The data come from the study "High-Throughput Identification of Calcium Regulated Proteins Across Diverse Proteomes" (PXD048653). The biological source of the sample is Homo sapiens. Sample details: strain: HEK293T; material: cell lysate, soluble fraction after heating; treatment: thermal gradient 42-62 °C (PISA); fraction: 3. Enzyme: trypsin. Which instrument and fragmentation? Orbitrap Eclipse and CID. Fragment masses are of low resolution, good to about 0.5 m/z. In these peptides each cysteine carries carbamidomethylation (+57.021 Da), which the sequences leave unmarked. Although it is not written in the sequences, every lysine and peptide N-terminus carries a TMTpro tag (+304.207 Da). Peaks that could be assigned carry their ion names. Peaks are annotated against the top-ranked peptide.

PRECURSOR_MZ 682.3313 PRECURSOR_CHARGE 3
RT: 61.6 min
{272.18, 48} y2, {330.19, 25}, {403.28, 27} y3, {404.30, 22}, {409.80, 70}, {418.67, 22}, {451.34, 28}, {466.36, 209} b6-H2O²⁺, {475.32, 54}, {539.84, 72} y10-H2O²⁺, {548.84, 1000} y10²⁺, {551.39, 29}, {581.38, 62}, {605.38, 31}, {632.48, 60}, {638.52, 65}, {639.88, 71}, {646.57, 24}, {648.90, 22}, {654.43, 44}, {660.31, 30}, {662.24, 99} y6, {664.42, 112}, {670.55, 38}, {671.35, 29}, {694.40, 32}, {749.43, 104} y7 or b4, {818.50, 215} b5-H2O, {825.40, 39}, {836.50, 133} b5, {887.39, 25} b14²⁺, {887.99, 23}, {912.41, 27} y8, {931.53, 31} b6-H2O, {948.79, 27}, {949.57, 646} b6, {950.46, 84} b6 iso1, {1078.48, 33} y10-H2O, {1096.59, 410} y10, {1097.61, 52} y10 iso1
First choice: VTDESIPSYSGSDMPR [99%]
Molecular formula: C80[13C]7H138N20[15N]2O32S | Theoretical neutral mass: 2043.9744 Da | Error: -1.1 ppm | Matched intensity: 77% | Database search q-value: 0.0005 | Taxon: Homo sapiens | Neutral mass: 2043.972 Da | Order not fixed by the main ion series: V1-S5, P7-S8, Y9-S10, G11-D13, P15-R16